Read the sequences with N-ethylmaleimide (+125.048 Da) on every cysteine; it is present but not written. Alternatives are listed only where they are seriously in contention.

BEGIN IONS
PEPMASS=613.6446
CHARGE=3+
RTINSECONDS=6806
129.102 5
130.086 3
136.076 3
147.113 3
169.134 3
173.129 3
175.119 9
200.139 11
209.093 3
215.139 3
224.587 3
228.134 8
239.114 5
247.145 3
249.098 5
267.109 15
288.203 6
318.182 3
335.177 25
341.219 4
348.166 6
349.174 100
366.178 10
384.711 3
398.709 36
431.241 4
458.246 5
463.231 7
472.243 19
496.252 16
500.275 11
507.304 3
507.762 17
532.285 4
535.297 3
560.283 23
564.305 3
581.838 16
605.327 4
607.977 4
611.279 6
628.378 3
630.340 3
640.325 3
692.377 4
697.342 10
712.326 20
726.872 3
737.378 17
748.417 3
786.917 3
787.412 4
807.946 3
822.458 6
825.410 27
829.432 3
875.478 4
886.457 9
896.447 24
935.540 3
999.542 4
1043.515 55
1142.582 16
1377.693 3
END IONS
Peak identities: 175.119 -> y1, 496.252 -> y4, 611.279 -> y5, 712.326 -> y6, 825.410 -> y7, 896.447 -> y8, 1043.515 -> y9, 1142.582 -> y10, 640.325 -> y11^2, 737.378 -> y13^2, 786.917 -> y14^2, 267.109 -> b2, 366.178 -> b3, 463.231 -> b4, 560.283 -> b5, 697.342 -> b6, 349.174 -> b6^2, 398.709 -> b7^2, 472.243 -> b8^2, 507.762 -> b9^2, 564.305 -> b10^2, 249.098 -> b2-18, 348.166 -> b3-18, 239.114 -> a2, 532.285 -> a5, 215.139 -> int IT, 247.145 -> int VF, 318.182 -> int VFA, 431.241 -> int VPPH, 136.076 -> Imm-Y, 787.412 -> y14^2 M+1
Peptide: HEVPPHVFAITDSAYR
P(correct): 0.99
Elemental formula: C84H123N23O24; Error: +0.5 ppm; Matched intensity: 73%; Bonds covered: 12 of 15; Precursor neutral mass: 1837.912 Da

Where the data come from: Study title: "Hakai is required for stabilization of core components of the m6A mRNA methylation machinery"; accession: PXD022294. In terms of species, the sample is from Drosophila melanogaster. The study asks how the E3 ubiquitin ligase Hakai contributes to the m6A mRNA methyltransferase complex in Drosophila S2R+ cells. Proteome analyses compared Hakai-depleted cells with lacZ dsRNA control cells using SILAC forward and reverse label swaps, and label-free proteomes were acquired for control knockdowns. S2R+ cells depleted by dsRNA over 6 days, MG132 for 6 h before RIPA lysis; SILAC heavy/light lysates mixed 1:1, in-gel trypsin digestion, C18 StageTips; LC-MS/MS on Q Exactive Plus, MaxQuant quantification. Experimental condition: strain: S2R+; material: cells; genotype: control knockdown (lacZ dsRNA). Digestion was done with trypsin. Instrument and fragmentation method: Q Exactive Plus, HCD.